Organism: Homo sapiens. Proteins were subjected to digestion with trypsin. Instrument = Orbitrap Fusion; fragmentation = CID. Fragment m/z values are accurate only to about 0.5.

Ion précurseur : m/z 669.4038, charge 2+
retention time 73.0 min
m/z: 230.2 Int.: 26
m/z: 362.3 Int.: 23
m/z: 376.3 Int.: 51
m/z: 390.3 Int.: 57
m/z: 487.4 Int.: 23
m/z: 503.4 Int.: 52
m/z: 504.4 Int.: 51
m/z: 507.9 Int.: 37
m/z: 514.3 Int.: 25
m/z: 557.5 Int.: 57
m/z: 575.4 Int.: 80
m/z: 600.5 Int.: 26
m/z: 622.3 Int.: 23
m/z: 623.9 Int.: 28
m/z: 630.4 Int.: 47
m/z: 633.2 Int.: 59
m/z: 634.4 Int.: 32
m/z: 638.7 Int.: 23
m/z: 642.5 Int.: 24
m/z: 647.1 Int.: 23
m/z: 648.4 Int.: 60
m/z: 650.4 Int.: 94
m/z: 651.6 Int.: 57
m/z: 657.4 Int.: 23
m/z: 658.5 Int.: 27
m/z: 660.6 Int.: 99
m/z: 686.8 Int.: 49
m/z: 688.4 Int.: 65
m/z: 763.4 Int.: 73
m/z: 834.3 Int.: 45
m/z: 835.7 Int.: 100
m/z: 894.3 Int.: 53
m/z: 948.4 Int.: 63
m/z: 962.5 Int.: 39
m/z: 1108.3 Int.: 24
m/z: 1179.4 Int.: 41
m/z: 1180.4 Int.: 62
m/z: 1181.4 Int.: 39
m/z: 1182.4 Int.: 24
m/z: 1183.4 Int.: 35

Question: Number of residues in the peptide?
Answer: A total of 7 residues.

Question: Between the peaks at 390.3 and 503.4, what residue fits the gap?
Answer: A difference of 113.1 is observed; it matches leucine or isoleucine (L/I), residue mass 113.1.

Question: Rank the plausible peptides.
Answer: (+229.16)-C(+57.02)LFIAQK(+229.16)
Conf.: 0.99

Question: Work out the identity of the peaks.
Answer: 376.3 y1 | 575.4 y3 | 688.4 y4 | 835.7 y5 | 948.4 y6 | 390.3 b1 | 503.4 b2 | 650.4 b3 | 763.4 b4 | 962.5 b6 | 487.4 y2-NH3 | 557.5 y3-H2O | 362.3 a1 | 622.3 a3 | 660.6 prec-H2O(2+)